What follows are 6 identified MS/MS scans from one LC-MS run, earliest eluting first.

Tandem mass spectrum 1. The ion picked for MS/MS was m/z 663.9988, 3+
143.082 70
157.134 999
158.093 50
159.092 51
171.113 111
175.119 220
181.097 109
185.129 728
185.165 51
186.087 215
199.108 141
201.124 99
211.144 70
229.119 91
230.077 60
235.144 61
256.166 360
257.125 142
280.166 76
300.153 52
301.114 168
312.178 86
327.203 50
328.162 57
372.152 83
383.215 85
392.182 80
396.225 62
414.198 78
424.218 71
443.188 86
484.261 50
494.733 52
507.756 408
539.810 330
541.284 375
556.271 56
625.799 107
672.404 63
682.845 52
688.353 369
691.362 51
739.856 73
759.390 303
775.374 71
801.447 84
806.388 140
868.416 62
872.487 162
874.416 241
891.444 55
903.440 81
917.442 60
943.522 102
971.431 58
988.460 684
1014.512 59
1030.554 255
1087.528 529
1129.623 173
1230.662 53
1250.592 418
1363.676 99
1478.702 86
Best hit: ALAANADLYVNDAFGTAHR
P(correct): 99%
Mods: none; Precursor mass error: +2.1 ppm; Taxon: Synechocystis sp.
Labelled peaks:
- 157.134: a2
- 185.129: b2
- 988.460: y9
- 1087.528: y10
- 1250.592: y11
- 541.284: y5
- 688.353: y6
- 256.166: b3
- 759.390: y7
- 874.416: y8
- 175.119: y1
- 186.087: int AN
- 301.114: int NAD
- 257.125: int AAN
- 625.799: y11^2
- 201.124: int DL-CO
- 1363.676: y12
- 229.119: int DL
- 1478.702: y13
- 312.178: y2
- 383.215: y3
- 372.152: int ANAD
- 392.182: int DLY
- 414.198: int NADL
- 739.856: y13^2
- 424.218: b5-NH3
- 775.374: y14^2
- 143.082: int AA
- 230.077: int ND
- 971.431: y9-NH3
- 328.162: int AANA
- 300.153: int ADL
- 494.733: y9^2
- 484.261: y4
- 158.093: y1-NH3
- 327.203: b4

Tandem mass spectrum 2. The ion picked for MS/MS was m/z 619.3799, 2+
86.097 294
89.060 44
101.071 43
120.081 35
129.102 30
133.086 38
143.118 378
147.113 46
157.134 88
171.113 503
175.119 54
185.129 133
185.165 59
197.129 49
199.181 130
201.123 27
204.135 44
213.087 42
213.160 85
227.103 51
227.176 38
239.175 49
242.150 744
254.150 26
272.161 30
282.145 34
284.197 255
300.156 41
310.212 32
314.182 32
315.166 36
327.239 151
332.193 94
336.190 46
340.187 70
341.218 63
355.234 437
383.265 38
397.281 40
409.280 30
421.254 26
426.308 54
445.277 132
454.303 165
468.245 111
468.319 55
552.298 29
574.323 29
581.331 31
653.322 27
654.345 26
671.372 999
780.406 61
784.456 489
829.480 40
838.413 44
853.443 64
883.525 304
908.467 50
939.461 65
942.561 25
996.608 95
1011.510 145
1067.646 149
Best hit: AVALVIPELQGK
P(correct): 99%
Mods: none; Precursor mass error: +0.9 ppm; Taxon: Synechocystis sp.
Labelled peaks:
- 671.372: y6
- 242.150: b3
- 171.113: b2
- 784.456: y7
- 355.234: b4
- 143.118: a2
- 883.525: y8
- 86.097: Imm-L/I
- 284.197: int VAL
- 454.303: b5
- 327.239: a4
- 1067.646: y10
- 185.129: int AL
- 445.277: y4
- 468.245: int PELQ
- 996.608: y9
- 332.193: y3
- 157.134: int AL-CO
- 213.160: int LV
- 340.187: int IPE
- 185.165: int LV-CO
- 426.308: a5
- 227.103: int PE
- 147.113: y1
- 336.190: y6^2
- 204.135: y2
- 101.071: Imm-Q
- 397.281: int ALVI
- 383.265: int VALV
- 315.166: y3-NH3
- 314.182: y3-H2O
- 310.212: int VIP
- 129.102: y1-H2O
- 574.323: y5
- 654.345: y6-NH3

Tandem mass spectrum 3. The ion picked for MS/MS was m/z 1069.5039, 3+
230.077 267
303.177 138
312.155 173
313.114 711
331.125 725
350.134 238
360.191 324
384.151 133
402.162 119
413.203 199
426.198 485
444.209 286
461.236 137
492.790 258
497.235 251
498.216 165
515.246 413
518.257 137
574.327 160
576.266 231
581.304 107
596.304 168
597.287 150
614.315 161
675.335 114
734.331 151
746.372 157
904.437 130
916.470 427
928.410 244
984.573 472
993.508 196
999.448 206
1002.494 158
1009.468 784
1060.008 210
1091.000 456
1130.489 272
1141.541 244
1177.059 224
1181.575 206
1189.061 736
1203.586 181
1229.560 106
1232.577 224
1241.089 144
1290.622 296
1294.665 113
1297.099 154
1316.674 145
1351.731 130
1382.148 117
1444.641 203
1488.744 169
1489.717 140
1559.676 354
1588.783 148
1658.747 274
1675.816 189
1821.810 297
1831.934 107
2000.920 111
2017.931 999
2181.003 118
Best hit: DNTIAVTDPVYPVYVDTNVMAGHTGDANEK
P(correct): 99%
Mods: none; Precursor mass error: +0.8 ppm; Taxon: Synechocystis sp.
Labelled peaks:
- 2017.931: y19
- 1009.468: y19^2
- 1189.061: y22^2
- 331.125: b3
- 313.114: b3-H2O
- 426.198: b4-H2O
- 1091.000: y20^2
- 515.246: b5
- 1559.676: y15
- 360.191: int PVY
- 1821.810: y17
- 444.209: b4
- 1658.747: y16
- 1130.489: y11
- 230.077: b2
- 497.235: b5-H2O
- 928.410: y9
- 576.266: y5
- 999.448: y10
- 1444.641: y14
- 413.203: int VTDP
- 312.155: int DPV
- 596.304: b6-H2O
- 498.216: b5-NH3
- 614.315: b6
- 1297.099: y24^2
- 734.331: y7
- 597.287: b6-NH3
- 461.236: y4
- 2181.003: y20
- 1382.148: y26^2
- 675.335: int PVYVDT
- 1229.560: y12

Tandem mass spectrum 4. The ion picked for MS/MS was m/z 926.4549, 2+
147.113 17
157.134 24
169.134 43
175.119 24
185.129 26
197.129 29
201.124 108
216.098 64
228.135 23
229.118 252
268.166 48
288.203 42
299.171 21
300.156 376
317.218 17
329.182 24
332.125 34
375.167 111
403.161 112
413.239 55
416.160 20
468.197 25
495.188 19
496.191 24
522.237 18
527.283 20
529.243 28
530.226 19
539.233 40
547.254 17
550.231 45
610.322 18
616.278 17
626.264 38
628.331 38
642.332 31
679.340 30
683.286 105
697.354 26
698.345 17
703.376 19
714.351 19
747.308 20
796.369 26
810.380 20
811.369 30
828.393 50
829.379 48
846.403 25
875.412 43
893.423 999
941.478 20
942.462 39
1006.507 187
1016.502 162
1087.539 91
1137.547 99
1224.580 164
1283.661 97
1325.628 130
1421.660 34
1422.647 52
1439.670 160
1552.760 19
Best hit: DLALNTSMIPLGSC(cam)TMK
P(correct): 99%
Mods: carbamidomethylation on C14; Precursor mass error: +0.7 ppm; Taxon: Synechocystis sp.
Labelled peaks:
- 893.423: y8
- 300.156: b3
- 229.118: b2
- 1006.507: y9
- 1224.580: y11
- 1439.670: y13
- 1325.628: y12
- 201.124: a2
- 683.286: y6
- 1137.547: y10
- 216.098: int NT
- 413.239: b4
- 1422.647: y13-NH3
- 828.393: b8-H2O
- 268.166: int PLG
- 829.379: b8-NH3
- 875.412: y8-H2O
- 539.233: y4
- 942.462: b9-NH3
- 628.331: b6
- 626.264: y5
- 1421.660: y13-H2O
- 697.354: b7-H2O
- 185.129: int LA
- 796.369: y7
- 846.403: b8
- 157.134: int LA-CO
- 329.182: int LNT
- 228.135: int LN
- 299.171: int ALN
- 941.478: b9-H2O
- 527.283: b5
- 1552.760: y14
- 610.322: b6-H2O
- 147.113: y1
- 616.278: int PLGSC(cam)T

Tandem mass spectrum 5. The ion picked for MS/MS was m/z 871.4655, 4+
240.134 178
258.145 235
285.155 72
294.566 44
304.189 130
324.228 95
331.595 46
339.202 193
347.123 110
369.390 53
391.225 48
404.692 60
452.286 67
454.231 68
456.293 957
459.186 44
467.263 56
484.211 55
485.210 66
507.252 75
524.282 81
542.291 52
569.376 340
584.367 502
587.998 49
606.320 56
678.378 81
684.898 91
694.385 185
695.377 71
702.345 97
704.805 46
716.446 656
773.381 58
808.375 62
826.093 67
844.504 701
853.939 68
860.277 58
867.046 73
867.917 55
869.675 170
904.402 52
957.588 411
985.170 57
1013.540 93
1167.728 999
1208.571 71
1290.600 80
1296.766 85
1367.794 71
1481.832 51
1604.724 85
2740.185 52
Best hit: GVTVNAVAPGFIATDMTENLNAEPILQFIPLAR
P(correct): 90%
Mods: none; Precursor mass error: +1.4 ppm; Taxon: Synechocystis sp.
Labelled peaks:
- 1167.728: y10
- 456.293: y4
- 844.504: y7
- 716.446: y6
- 584.367: y10^2
- 957.588: y8
- 569.376: y5
- 258.145: b3
- 339.202: b4-H2O
- 694.385: b8-H2O
- 240.134: b3-H2O
- 324.228: int PIL
- 1013.540: b11
- 1296.766: y11
- 524.282: b6-H2O
- 285.155: int VNA
- 695.377: b8-NH3
- 1367.794: y12
- 454.231: b5-NH3
- 452.286: int PILQ
- 542.291: b6

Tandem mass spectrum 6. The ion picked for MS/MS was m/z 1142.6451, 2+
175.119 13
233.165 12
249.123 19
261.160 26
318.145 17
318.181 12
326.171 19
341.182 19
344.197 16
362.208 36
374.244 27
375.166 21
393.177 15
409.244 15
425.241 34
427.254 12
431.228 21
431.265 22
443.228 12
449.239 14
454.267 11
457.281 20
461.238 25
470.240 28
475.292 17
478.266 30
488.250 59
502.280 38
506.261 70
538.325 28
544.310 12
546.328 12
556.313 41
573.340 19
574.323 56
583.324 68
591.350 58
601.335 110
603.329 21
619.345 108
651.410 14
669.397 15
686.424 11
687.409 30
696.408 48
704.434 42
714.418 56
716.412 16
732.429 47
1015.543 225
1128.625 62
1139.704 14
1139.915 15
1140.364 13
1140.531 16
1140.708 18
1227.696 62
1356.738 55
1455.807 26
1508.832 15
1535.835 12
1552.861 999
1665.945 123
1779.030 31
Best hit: LGSTFLLPVEVIPMALTPVMR
P(correct): 99%
Mods: none; Precursor mass error: +1.0 ppm; Taxon: Synechocystis sp.
Labelled peaks:
- 1552.861: y14
- 1015.543: y9
- 1665.945: y15
- 601.335: b6-H2O
- 619.345: b6
- 506.261: b5
- 1128.625: y10
- 1227.696: y11
- 488.250: b5-H2O
- 591.350: a6
- 714.418: b7-H2O
- 1356.738: y12
- 732.429: b7
- 704.434: a7
- 502.280: y4
- 362.208: int TFL
- 425.241: int PVEV
- 1779.030: y16
- 478.266: a5
- 538.325: int PVEVI
- 374.244: int FLL
- 1455.807: y13
- 261.160: int FL
- 603.329: y5
- 249.123: int TF
- 326.171: int PVE
- 341.182: b4-H2O
- 475.292: int TFLL
- 344.197: int TFL-H2O
- 716.412: y6
- 393.177: int GSTF
- 449.239: int STFL
- 175.119: y1
- 233.165: int FL-CO
- 1535.835: y14-NH3

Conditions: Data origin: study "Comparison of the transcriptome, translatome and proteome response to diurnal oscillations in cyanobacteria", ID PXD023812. Species of origin: Synechocystis sp. PCC 6803 substr. GT-I. The study asks why oscillating transcription under day-night cycles does not translate into oscillating protein levels in cyanobacteria. Synechocystis sp. PCC 6803 was grown in a turbidostat photobioreactor under an artificial sinusoidal day-night light regime and sampled at five diurnal time points in duplicate. The runs are the shotgun proteomics layer of a transcriptome, translatome and proteome comparison. Recorded for this sample: strain: PCC 6803 substrain GT-I; material: cells; medium: BG-11; setting: turbidostat photobioreactor, artificial day-night light regime, 7% CO2. Digest: trypsin. Fragment spectra were generated by HCD and measured on Q Exactive HF.